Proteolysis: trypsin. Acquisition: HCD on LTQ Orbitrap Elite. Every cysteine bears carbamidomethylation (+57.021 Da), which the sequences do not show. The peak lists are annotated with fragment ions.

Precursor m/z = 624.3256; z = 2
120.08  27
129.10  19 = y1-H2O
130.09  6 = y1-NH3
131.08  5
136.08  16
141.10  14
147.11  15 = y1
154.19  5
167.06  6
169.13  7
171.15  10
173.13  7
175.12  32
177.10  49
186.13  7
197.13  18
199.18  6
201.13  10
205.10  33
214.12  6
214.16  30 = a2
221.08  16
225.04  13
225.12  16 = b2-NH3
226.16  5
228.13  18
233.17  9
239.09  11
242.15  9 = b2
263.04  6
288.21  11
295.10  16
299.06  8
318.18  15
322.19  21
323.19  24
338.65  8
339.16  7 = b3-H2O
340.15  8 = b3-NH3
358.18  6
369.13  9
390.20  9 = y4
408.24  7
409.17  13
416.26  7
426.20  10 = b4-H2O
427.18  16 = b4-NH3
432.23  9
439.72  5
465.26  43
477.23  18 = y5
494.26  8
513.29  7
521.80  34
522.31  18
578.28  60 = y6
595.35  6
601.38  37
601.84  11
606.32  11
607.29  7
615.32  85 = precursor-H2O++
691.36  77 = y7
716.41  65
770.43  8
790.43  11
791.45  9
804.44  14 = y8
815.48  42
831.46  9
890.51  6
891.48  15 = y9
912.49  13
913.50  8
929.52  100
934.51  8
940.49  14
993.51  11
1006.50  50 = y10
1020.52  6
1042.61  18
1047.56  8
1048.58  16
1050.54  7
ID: QLDSIITSGGEK
Certainty: 99%
PTMs: none
Theoretical neutral mass: 1246.6405 Da
Precursor mass error: -3.1 ppm
Intensity explained: 31%
Cleavages seen: 8 of 11
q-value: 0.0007
Measured neutral mass: 1246.637 Da
Stretches of unproven order: Q1-L2, G9-E11